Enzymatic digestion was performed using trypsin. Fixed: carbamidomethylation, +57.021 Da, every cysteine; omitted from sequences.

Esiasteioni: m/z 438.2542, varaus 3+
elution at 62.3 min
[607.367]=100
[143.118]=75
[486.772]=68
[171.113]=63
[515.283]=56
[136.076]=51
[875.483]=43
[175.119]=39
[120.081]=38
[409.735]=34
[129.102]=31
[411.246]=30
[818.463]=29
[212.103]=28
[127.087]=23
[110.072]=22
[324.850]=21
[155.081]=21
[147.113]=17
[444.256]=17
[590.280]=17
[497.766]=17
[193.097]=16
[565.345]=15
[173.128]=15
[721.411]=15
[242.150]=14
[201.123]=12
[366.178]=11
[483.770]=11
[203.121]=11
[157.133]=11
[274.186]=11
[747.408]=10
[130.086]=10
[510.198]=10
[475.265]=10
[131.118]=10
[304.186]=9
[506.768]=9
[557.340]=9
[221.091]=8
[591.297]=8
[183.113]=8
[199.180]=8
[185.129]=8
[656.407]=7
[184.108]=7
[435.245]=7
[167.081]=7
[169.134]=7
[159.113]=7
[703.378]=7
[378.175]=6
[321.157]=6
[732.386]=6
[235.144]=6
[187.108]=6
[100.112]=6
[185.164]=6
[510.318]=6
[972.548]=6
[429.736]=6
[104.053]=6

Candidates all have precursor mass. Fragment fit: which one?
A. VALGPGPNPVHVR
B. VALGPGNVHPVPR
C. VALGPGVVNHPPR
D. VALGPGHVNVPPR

A
Matched fragment ions of the b and y series: 13 for A, 8 for B, 8 for C and 8 for D.

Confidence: near certain, 99%
Matched peaks: H immonium at 110.072, internal GP-CO at 127.087, a2 at 143.118, internal GP at 155.081, internal AL-CO at 157.133, b2 at 171.113, y1 at 175.119, internal PN-CO at 184.108, internal AL at 185.129, internal PN at 212.103, internal ALG at 242.150, y2 at 274.186, y5²⁺ at 304.186, internal PGPN at 366.178, y7²⁺ at 409.735, y3 at 411.246, y8-NH3²⁺ at 429.736, y9²⁺ at 486.772, y10-NH3²⁺ at 506.768, y4 at 510.318, y10²⁺ at 515.283, y5 at 607.367, y6 at 721.411, y7 at 818.463, y8 at 875.483